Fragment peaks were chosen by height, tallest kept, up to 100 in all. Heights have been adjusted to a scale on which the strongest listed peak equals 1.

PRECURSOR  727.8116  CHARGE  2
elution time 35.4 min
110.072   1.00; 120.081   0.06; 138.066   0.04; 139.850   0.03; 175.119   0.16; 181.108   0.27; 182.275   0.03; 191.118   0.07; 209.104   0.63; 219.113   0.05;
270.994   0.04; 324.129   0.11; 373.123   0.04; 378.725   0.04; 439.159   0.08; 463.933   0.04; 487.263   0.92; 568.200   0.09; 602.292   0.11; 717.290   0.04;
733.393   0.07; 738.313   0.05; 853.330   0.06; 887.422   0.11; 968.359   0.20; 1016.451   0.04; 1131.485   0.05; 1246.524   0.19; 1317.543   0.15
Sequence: HADDEGIDDPQSR
Estimated confidence: 99%
Theoretical neutral mass: 1453.6070 Da
Intensity explained: 88%
Cleavages seen: 9 of 12
Source protein: Uncharacterized protein (LtaPh_0202800, A0A640K837)
Residues: 976-988
Species: Leishmania tarentolae
Precursor neutral mass: 1453.609 Da
Order not shown by the fragments: G6-I7, P10-S12
Peak assignments: y1 = 175.119 | y4 = 487.263 | y5 = 602.292 | y8 = 887.422 | y9 = 1016.451 | y10 = 1131.485 | y11 = 1246.524 | y12 = 1317.543 | b2 = 209.104 | b3 = 324.129 | b4 = 439.159 | b5 = 568.200 | b7 = 738.313 | b8 = 853.330 | b9 = 968.359 | a2 = 181.108 | imm(H) = 110.072

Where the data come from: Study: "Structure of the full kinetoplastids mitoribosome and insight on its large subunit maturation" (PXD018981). The study covers Leishmania tarentolae and Trypanosoma cruzi cruzi. Peptides were generated by digestion with trypsin. MS2 spectra: HCD, acquired on Q Exactive.